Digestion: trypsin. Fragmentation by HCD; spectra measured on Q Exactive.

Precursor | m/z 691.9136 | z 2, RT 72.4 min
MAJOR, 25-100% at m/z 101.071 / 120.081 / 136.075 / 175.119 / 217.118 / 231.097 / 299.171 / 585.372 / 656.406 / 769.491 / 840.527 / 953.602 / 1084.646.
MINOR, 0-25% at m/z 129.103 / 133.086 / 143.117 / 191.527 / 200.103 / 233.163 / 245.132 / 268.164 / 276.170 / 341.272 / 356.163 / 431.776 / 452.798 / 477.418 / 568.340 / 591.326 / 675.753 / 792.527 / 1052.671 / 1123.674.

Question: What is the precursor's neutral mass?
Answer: The neutral mass is 1381.813 Da, from (m/z − 1.00728) × 2.

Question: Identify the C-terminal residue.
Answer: Arginine, symbol R.

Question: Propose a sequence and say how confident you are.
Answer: VAQMLAIAPSILR (0.99)

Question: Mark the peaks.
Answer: 840.527 (y8+) | 769.491 (y7+) | 953.602 (y9+) | 101.071 (immonium Q) | 656.406 (y6+) | 299.171 (b3+) | 585.372 (y5+) | 175.119 (y1+) | 1084.646 (y10+) | 200.103 (int. AQ) | 143.117 (a2+) | 568.340 (y5-NH3+) | 245.132 (int. ML)

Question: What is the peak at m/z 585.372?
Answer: The signal at m/z 585.372 is annotated y5+: the last 5 residues (PSILR), charge 1+.

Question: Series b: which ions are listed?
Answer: b3.